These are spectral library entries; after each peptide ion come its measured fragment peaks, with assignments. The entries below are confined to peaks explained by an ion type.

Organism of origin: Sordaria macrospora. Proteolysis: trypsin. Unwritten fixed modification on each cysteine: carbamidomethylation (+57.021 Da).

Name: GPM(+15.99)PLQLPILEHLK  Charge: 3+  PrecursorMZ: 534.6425
127.0863:123 a2, 129.1019:128 y1-H2O, 147.1125:143 y1, 238.1188:84 b3-CH4SO, 260.1979:54 y2, 302.1166:75 b3,
339.2018:190 int. PLQ, 380.1901:225 int. LEH, 397.2556:216 y3, 399.1678:60 b4, 425.2645:81 y7++, 452.2824:56 int. PLQL,
453.2717:41 int. PILE, 493.2795:44 int. ILEH, 512.2522:458 b5, 526.2966:90 y4, 576.3140:111 b6-CH4SO, 590.3289:249 int. PILEH,
623.2805:65 b6-NH3, 639.3810:377 y5, 640.3080:279 b6, 703.4109:258 int. PILEHL, 752.4645:280 y6, 849.5181:999 y7
Chance of being right: 99%

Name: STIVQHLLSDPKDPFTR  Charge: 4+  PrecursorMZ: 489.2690
161.0916:136 a2, 171.0760:30 b2-H2O, 173.1283:170 int. LS-CO, 175.1185:46 y1, 185.1652:75 int. IV-CO, 189.0871:124 b2,
201.1234:47 int. LS, 213.1582:18 int. IV, 223.1547:25 int. HL-CO, 226.1543:153 int. PK, 251.1494:61 int. HL, 260.6471:24 y4++,
266.1238:30 int. QH, 284.1600:81 b3-H2O, 302.1710:22 b3, 341.1804:165 int. DPK, 346.1746:12 int. PFT, 364.2357:14 int. HLL,
365.1920:61 int. VQH, 379.2084:18 int. QHL, 423.2322:24 y3, 478.2761:84 int. IVQH, 503.2613:23 y4-NH3, 520.2865:999 y4,
635.3146:346 y5, 648.3425:16 b6-H2O, 763.4060:179 y6, 860.4651:810 y7, 1535.7931:33 y13-H2O
Chance of being right: 90%